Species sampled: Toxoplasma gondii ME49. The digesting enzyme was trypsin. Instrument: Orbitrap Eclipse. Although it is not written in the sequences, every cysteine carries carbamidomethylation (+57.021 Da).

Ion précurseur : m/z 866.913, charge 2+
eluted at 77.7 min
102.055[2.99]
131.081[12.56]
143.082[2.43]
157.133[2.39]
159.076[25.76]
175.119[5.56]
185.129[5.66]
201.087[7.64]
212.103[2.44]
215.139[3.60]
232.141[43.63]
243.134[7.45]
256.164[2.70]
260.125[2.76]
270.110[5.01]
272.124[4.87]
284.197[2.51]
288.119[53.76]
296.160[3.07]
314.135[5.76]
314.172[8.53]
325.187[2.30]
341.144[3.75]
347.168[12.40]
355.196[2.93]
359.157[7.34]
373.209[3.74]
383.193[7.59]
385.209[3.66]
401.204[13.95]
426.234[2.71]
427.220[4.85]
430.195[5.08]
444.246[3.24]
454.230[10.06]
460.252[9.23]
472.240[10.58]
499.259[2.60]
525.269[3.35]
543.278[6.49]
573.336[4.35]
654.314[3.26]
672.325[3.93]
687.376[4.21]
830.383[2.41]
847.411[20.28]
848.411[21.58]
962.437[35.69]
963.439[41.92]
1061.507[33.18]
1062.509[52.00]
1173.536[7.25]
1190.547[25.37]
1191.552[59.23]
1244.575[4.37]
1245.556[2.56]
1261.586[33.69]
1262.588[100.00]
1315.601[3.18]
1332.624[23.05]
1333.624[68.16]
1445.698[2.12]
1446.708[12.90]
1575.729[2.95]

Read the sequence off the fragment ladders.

For precursor m/z 866.913 and charge 2+: neutral mass 1731.811 Da.

y ions: C-terminus first, starting mass water plus a proton (19.018):
y1 175.119: +156.101 = R
y2 232.141: +57.022 = G
y3 347.168: +115.027 = D
y4 460.252: +113.084 = L/I
y5 573.336: +113.084 = L/I
y6 687.376: +114.040 = N
y7 847.411: +160.035 = C(+57.02)
y8 962.437: +115.026 = D
y9 1061.507: +99.070 = V
y10 1190.547: +129.040 = E
y11 1261.586: +71.039 = A
y12 1332.624: +71.038 = A
y13 1445.698: +113.074 = L/I
From the last y ion to the intact peptide (MH+): 287.12 = tentatively T + W, order unknown

Starting from a proton (1.007), the b series reads from the N-terminus:
b2 159.076: +158.069 = tentatively A + S, or G + T, order unknown
b3 288.119: +129.043 = E
b4 401.204: +113.085 = L/I
b5 472.240: +71.036 = A
b6 543.278: +71.038 = A
b7 672.325: +129.047 = E

The steps fix [gap 158.069]ELAAEVDCNLLDGR, where a mass stands for residues that they leave open. Each L may be isoleucine.

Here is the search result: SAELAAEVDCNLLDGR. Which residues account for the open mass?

- SA: calculated 158.069, observed 158.069
The peptide's calculated mass is 1731.810 Da.

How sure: high, 99%
Interpreted peaks:
* 175.119 = y1
* 232.141 = y2
* 347.168 = y3
* 460.252 = y4
* 573.336 = y5
* 687.376 = y6
* 847.411 = y7
* 962.437 = y8
* 1061.507 = y9
* 1190.547 = y10
* 1261.586 = y11
* 1332.624 = y12
* 1445.698 = y13
* 159.076 = b2
* 288.119 = b3
* 401.204 = b4
* 472.240 = b5
* 543.278 = b6
* 672.325 = b7
* 830.383 = y7-NH3
* 1315.601 = y12-NH3
* 270.110 = b3-H2O
* 383.193 = b4-H2O
* 454.230 = b5-H2O
* 525.269 = b6-H2O
* 654.314 = b7-H2O
* 131.081 = a2
* 260.125 = a3
* 373.209 = a4
* 444.246 = a5
* 143.082 = int AA
* 157.133 = int LA-CO
* 185.129 = int LA
* 201.087 = int AE
* 215.139 = int EL-CO
* 243.134 = int EL
* 256.164 = int LAA
* 272.124 = int AAE
* 296.160 = int AEL-H2O
* 314.172 = int AEL
* 385.209 = int AELA
* 102.055 = imm. E
* 848.411 = y7+i
* 963.439 = y8+i